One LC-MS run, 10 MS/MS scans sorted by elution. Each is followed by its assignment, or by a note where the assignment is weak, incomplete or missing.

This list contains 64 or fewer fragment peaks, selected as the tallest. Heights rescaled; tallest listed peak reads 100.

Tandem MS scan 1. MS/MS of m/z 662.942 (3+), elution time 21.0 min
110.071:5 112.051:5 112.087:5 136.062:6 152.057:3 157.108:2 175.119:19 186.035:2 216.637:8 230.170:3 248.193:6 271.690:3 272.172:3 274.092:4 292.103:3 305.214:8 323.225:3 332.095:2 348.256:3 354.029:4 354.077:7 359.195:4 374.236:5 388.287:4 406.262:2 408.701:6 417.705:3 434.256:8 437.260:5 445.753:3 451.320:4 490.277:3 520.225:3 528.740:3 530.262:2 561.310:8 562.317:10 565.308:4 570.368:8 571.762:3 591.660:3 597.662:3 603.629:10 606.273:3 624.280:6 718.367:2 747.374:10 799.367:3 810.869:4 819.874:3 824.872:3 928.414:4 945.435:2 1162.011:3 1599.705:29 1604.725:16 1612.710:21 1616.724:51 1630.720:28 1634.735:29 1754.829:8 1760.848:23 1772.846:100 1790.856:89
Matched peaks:
y1 +R 175.12
y3^2 +TR 216.64
y4 +E 561.31
y6 +GE 747.37
b1 +[+304.2071]-E 434.26
b2 +Q 562.32
y1-H2O 157.11
y7-H3PO4^2 408.70
y8-H3PO4 945.44
b4-H3PO4 718.37
a1 406.26
imm. R-NH3 112.09
tag ion 305.21
Top candidate: [+304.2071]-EQS[+79.9663]SQES[+79.9663]GEETRR
Probability correct: 55%
Other possibilities: [+304.2071]-EQSS[+79.9663]QES[+79.9663]GEETRR [35%]
Source protein: Secretogranin-1 (Chgb, O35314)

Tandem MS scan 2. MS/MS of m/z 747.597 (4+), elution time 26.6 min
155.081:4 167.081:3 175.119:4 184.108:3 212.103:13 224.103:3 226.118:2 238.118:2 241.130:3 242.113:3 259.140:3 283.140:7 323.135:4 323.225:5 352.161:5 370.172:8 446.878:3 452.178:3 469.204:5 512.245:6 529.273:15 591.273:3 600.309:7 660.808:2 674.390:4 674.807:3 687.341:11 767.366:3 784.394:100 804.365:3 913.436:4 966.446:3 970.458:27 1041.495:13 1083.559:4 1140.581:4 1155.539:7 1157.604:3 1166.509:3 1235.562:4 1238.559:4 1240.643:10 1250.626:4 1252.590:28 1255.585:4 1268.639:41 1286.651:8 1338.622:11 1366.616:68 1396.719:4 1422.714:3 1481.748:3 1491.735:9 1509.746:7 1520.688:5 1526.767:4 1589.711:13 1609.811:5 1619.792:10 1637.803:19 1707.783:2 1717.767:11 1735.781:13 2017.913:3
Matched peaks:
y1 +R 175.12
y4 +PQE 529.27
y5 +A 600.31
y6 +S 687.34
y7 +P 784.39
y8 +E 913.44
y9 +G 970.46
y10 +A 1041.50
y11 +N 1155.54
y12 +P 1252.59
b6 966.45
b8^2 +SQ 591.27
b9 +G 1238.56
b10 +Q 1366.62
b12 +PG 1520.69
b13^2 +S 804.37
b14 +Q 1735.78
b17 +PNA 2017.91
y4-NH3 512.25
y7-NH3 767.37
y12-NH3 1235.56
b4-H3PO4 674.39
b8-H3PO4 1083.56
b9-H3PO4 1140.58
b10-H3PO4 1268.64
b10-H2O^2 674.81
b12-H3PO4 1422.71
b13-H3PO4 1509.75
b13-H2O 1589.71
b14-H3PO4 1637.80
b14-H2O 1717.77
a10 1338.62
a14 1707.78
int. PG 155.08
int. PN-CO 184.11
int. PN 212.10
int. PGS-H2O 224.10
int. QP 226.12
int. PGS 242.11
int. GQP 283.14
int. QPGS 370.17
int. PNAGE 469.20
Top candidate: [+304.2071]-SRGS[+79.9663]GHSQGQPGSQPNAGEPSAPQER
Probability correct: 45%
Other possibilities: [+304.2071]-S[+79.9663]RGSGHSQGQPGSQPNAGEPSAPQER [45%]; [+304.2071]-SRGSGHS[+79.9663]QGQPGSQPNAGEPSAPQER [10%]
Source protein: Caskin-2 (Caskin2, A6HKQ8)

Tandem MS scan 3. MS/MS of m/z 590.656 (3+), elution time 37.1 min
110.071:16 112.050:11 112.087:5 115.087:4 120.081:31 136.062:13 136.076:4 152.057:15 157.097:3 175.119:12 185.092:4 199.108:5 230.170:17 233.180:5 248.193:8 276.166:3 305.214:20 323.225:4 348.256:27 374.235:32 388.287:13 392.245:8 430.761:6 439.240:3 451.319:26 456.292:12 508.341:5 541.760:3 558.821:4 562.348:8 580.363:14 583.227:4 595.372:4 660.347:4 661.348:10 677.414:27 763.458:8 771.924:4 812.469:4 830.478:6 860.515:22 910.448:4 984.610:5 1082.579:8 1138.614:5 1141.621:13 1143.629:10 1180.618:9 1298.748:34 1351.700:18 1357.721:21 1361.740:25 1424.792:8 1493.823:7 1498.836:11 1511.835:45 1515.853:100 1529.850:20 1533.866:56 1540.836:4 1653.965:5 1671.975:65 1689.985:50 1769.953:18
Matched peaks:
y1 +K[+304.2071] 451.32
y2 +G 508.34
y3 +S 595.37
y5 +PA 763.46
y6 +P 860.52
y6^2 430.76
y10 1298.75
b5 910.45
b5-H3PO4 812.47
precursor 1769.95
imm. R-NH3 112.09
tag ion 305.21
Top candidate: [+304.2071]-S[+79.9663]PANRPPASGK[+304.2071]
Probability correct: 90%
Matched intensity: 16%; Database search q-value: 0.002; Source protein: Proline rich 36 (Prr36, D3ZUH5)

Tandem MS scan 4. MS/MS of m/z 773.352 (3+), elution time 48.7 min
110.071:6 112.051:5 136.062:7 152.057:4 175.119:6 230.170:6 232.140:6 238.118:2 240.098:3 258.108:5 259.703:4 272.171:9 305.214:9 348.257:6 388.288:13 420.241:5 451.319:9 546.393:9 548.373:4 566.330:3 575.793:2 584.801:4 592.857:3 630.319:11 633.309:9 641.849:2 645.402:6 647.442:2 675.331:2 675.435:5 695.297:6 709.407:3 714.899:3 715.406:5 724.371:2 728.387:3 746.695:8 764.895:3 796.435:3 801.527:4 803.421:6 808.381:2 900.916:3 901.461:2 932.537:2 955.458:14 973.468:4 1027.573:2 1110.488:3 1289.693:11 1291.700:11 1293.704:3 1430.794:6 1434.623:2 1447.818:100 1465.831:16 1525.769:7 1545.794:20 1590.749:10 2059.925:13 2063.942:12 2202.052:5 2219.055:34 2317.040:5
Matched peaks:
y1 +R 175.12
y2 +G 232.14
y6 630.32
b1 +[+304.2071]-D 420.24
b3 +C[+57.0215]D 695.30
b4 +I 808.38
b7^2 +VSR 575.79
b8^2 +D 633.31
y11-H3PO4 955.46
y16-H3PO4 1525.77
y18-H3PO4^2 900.92
b13-H3PO4 1590.75
tag ion 305.21
Top candidate: [+304.2071]-DC[+57.0215]DIVSRDGGAAS[+79.9663]PATEGR
Probability correct: 90%
Matched intensity: 18%; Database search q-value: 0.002; Source protein: Cytoplasmic linker associated protein 1 (Clasp1, F1LNQ9)

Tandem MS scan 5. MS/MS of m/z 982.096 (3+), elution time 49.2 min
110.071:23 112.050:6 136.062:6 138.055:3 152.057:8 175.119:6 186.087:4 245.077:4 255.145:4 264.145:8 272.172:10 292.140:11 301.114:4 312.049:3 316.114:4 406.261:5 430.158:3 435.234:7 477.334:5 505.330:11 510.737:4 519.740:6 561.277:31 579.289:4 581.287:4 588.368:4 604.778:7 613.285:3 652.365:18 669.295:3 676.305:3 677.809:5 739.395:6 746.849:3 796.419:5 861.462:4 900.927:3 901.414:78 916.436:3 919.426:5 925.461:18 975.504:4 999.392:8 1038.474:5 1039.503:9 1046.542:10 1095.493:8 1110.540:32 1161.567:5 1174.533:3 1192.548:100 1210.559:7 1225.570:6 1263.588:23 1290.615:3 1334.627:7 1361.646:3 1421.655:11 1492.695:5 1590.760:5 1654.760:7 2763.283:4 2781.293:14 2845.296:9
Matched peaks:
y1 +R 175.12
y2 +P 272.17
y3 +Y 435.23
y8 999.39
b1 +[+304.2071]-T 406.26
b2 +V 505.33
b3 +M[+15.9949] 652.37
b4 +S 739.40
b5 +G 796.42
b6 +E 925.46
b7 +N 1039.50
b8 +A 1110.54
b9 +D 1225.57
b14 1654.76
y2-NH3 255.15
y5-H3PO4 561.28
y6-H3PO4 676.31
y8-H3PO4 901.41
y9-H3PO4 1038.47
y9-H3PO4^2 519.74
y10-H3PO4 1095.49
y11-H3PO4 1192.55
y12-H3PO4 1263.59
y13-H3PO4 1334.63
y14-H3PO4 1421.66
y15-H3PO4 1492.70
y15-H3PO4^2 746.85
b3-CH4SO 588.37
b6-CH4SO 861.46
b7-CH4SO 975.50
b8-CH4SO 1046.54
b9-CH4SO 1161.57
b10-CH4SO 1290.62
b11-CH4SO 1361.65
b14-CH4SO 1590.76
a2 477.33
int. NA 186.09
int. DE 245.08
int. PGH 292.14
int. GEN 301.11
int. ADE 316.11
int. ENAD 430.16
imm. H 110.07
Top candidate: [+304.2071]-TVM[+15.9949]SGENADEASAAPGHPQDGS[+79.9663]YPR
Probability correct: 99%
Matched intensity: 82%; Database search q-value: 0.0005; Source protein: Potassium voltage-gated channel subfamily A member 1 (Kcna1, P10499)

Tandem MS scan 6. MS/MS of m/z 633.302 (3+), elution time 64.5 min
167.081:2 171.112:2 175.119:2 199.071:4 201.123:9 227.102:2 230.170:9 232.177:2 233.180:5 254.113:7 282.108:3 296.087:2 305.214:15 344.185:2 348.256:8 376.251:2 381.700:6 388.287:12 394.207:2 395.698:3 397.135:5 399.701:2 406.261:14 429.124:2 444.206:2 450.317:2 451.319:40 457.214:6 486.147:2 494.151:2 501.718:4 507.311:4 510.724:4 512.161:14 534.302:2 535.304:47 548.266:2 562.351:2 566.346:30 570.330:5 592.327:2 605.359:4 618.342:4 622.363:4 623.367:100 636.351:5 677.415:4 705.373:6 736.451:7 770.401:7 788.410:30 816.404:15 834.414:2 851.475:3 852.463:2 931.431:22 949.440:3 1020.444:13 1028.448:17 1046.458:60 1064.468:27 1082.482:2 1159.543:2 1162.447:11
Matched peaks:
y1 +K[+304.2071] 451.32
y2 +D 566.35
y3 +G 623.37
y4 +L 736.45
y5 +D 851.48
b1 +[+304.2071]-T 406.26
b2 +E 535.30
b3 +T 636.35
b7 1162.45
y3-H2O 605.36
b3-H2O 618.34
b4-H3PO4 705.37
b5-H3PO4 834.41
b6-H3PO4 949.44
b7-H3PO4 1064.47
a2 507.31
int. LG 171.11
tag ion 305.21
Top candidate: [+304.2071]-TETS[+79.9663]EDDLGDK[+304.2071]
Probability correct: 98%
Matched intensity: 51%; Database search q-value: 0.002

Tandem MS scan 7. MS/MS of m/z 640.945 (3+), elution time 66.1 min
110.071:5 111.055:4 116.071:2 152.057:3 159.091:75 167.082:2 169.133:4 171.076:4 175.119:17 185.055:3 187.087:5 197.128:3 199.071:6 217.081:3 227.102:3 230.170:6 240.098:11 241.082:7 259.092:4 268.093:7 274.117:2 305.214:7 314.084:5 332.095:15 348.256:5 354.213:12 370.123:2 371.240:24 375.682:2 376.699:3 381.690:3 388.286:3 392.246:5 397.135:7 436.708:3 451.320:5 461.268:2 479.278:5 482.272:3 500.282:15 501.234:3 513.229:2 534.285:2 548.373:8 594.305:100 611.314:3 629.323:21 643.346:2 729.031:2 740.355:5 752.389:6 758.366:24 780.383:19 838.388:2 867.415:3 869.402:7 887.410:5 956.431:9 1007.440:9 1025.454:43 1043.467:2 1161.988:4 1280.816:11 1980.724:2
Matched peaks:
y1 +R 175.12
y3 +PV 371.24
y4 +E 500.28
y5 +E 629.32
y6 +E 758.37
y7 +E 887.41
b1 +[+304.2071]-S 392.25
b2 +S 479.28
b3 +D 594.31
b4 +W 780.38
b5 +S 867.42
y3-NH3 354.21
y4-H2O 482.27
y5-H2O 611.31
y6-H2O 740.36
y7-H2O 869.40
y8-H3PO4 956.43
y9-H3PO4 1043.47
b2-H2O 461.27
a4 752.39
int. PV-CO 169.13
int. PV 197.13
int. EP 227.10
int. EE-H2O 241.08
int. EE 259.09
int. WS 274.12
imm. W 159.09
tag ion 305.21
Top candidate: [+304.2071]-SSDWSS[+79.9663]EEEEPVR
Probability correct: 98%
Matched intensity: 66%; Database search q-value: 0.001

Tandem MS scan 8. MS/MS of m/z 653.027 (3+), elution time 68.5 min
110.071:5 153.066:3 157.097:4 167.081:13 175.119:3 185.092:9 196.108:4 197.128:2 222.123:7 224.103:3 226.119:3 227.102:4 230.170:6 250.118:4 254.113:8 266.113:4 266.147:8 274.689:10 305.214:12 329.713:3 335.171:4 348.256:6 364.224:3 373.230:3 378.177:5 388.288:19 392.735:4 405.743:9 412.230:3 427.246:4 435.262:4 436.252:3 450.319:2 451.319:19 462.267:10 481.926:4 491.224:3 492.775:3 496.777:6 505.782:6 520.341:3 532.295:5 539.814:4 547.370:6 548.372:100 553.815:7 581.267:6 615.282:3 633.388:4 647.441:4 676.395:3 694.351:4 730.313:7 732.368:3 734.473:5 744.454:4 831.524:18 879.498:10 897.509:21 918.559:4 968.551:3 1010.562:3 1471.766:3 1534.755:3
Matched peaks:
y1 +K[+304.2071] 451.32
y2 +P 548.37
y2^2 274.69
y3 +V 647.44
y4 +S 734.47
y5 +P 831.52
y6 +S 918.56
tag ion 305.21
Top candidate: [+42.0106]-ATS[+79.9663]PQK[+304.2071]SPSVPK[+304.2071]
Probability correct: 80%
Other possibilities: [+42.0106]-ATSPQK[+304.2071]S[+79.9663]PSVPK[+304.2071] [10%]; [+42.0106]-AT[+79.9663]SPQK[+304.2071]SPSVPK[+304.2071] [10%]
Source protein: Alpha-parvin (Parva, Q9HB97)

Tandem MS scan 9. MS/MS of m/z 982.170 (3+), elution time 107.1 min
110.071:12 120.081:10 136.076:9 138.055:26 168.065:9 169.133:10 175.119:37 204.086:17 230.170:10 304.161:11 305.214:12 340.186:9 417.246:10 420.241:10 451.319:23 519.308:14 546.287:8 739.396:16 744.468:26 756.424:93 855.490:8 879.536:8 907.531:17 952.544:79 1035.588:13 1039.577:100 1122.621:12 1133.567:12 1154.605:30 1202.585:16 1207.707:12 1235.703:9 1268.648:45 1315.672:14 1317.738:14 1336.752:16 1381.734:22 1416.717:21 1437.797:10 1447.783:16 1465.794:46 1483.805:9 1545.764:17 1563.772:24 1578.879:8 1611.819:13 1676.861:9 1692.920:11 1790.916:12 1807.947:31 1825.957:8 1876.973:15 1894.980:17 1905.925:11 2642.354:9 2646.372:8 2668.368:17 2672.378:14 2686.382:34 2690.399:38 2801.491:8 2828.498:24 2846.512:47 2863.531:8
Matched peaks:
y1 +R 175.12
y2 +E 304.16
y3 +L 417.25
y4 +E 546.29
y6 +PL 756.42
y7 +V 855.49
y8 +P 952.54
y9 +S 1039.58
y10 +D 1154.61
y11 +N 1268.65
y12 +L 1381.73
y14 +TE 1611.82
b6 1133.57
b10 1563.77
b11 +L 1676.86
b13 +ND 1905.93
y6-NH3 739.40
b4-H3PO4 744.47
b5-H3PO4 907.53
b6-H3PO4 1035.59
b7-H3PO4 1122.62
b7-H2O 1202.59
b8-H3PO4 1235.70
b8-H2O 1315.67
b9-H3PO4 1336.75
b9-H2O 1416.72
b10-H3PO4 1465.79
b10-H2O 1545.76
b11-H3PO4 1578.88
b12-H3PO4 1692.92
b13-H3PO4 1807.95
b14-H3PO4 1894.98
int. PLE 340.19
imm. Y 136.08
tag ion 305.21
Top candidate: [+304.2071]-IRTS[+79.9663]YQSLTELNDSPVPLELER
Probability correct: 75%
Other possibilities: [+304.2071]-IRT[+79.9663]SYQSLTELNDSPVPLELER [25%]
Source protein: Syntaxin binding protein 5L (Stxbp5l, D3ZU84)

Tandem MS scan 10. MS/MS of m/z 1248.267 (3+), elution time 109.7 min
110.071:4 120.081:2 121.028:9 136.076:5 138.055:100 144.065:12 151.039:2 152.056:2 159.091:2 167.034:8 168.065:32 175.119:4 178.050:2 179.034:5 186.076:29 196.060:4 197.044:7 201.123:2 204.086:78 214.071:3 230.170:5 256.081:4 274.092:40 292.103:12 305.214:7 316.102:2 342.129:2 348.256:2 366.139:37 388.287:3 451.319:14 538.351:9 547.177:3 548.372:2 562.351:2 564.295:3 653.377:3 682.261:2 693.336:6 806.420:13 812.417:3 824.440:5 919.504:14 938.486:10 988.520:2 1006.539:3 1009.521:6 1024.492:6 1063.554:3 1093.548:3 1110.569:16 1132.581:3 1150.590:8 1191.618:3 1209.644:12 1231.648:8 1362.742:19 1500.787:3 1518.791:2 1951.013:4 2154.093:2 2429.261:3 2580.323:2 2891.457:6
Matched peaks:
y1 +K[+304.2071] 451.32
y2 +S 538.35
y3 +D 653.38
y5 +GN 824.44
y6 +N 938.49
y7 +A 1009.52
y8 +T 1110.57
y9 +V 1209.64
b3 +[+304.2071]-GSD 564.30
b4 +E 693.34
b5 +L 806.42
b6 +L 919.50
b7 +S 1006.54
b8 +G 1063.55
b9 +S 1150.59
b11 +VL 1362.74
y8-NH3 1093.55
y9-H2O 1191.62
b7-H2O 988.52
b9-H2O 1132.58
b10-H2O 1231.65
b13-H3PO4 1518.79
tag ion 305.21
Top candidate: [+304.2071]-GSDELLSGSVLSS[+79.9663]PNSNMSGMVVTANGNDSK[+304.2071]
Probability correct: 60%
Other possibilities: [+304.2071]-GSDELLSGSVLSSPNSNMS[+79.9663]GMVVTANGNDSK[+304.2071] [15%]; [+304.2071]-GSDELLSGSVLSSPNS[+79.9663]NMSGMVVTANGNDSK[+304.2071] [10%]; [+304.2071]-GSDELLSGSVLS[+79.9663]SPNSNMSGMVVTANGNDSK[+304.2071] [10%]
Source protein: Polypyrimidine tract-binding protein 2 (Ptbp2, Q66H20)

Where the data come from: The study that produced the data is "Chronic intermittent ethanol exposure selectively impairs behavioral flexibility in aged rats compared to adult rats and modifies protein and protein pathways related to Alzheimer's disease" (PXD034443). Source organism: Rattus norvegicus. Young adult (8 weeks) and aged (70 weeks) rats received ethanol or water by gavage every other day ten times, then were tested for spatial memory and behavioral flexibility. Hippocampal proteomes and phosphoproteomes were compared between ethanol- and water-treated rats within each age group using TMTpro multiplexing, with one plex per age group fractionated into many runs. The sample: material: hippocampus; time: aged (70 weeks old at start); extract: phosphopeptide enrichment; tmt mix: ethanol gavage and water gavage rats; fraction: 11. The protease used was trypsin. Recorded on Q Exactive HF.